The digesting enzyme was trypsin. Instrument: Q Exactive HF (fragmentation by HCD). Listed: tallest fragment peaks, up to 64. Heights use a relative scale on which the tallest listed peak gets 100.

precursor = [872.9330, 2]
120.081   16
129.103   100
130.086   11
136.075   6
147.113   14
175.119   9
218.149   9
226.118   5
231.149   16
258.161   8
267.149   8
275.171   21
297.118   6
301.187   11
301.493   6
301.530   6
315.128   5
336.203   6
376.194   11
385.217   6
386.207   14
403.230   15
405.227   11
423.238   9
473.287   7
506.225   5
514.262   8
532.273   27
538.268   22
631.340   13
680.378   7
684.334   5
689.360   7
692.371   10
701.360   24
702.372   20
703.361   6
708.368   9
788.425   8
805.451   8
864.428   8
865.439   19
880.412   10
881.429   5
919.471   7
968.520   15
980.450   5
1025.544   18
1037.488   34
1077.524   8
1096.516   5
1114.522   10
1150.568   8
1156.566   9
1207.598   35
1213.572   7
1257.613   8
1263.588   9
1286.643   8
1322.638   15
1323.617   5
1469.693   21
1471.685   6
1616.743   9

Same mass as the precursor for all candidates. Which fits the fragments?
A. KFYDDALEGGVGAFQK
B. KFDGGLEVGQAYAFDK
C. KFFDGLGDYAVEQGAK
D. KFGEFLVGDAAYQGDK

C, peptide KFFDGLGDYAVEQGAK.

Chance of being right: 0.99
Matched peaks:
120.081  Imm-F
129.103  y1-H2O
130.086  y1-NH3
136.075  Imm-Y
147.113  y1
218.149  y2
258.161  b2-H2O
275.171  y3
297.118  EQG-H2O internal
315.128  EQG internal
385.217  y4-H2O
386.207  y4-NH3
403.230  y4
405.227  b3-H2O
423.238  b3
514.262  y5-H2O
532.273  y5
538.268  b4
631.340  y6
680.378  a6
702.372  y7
708.368  b6
864.428  precursor-NH3 2+
865.439  y8
880.412  b8
980.450  y9
1037.488  y10
1096.516  b10-H2O
1114.522  b10
1150.568  y11
1207.598  y12
1213.572  b11
1322.638  y13
1469.693  y14
1616.743  y15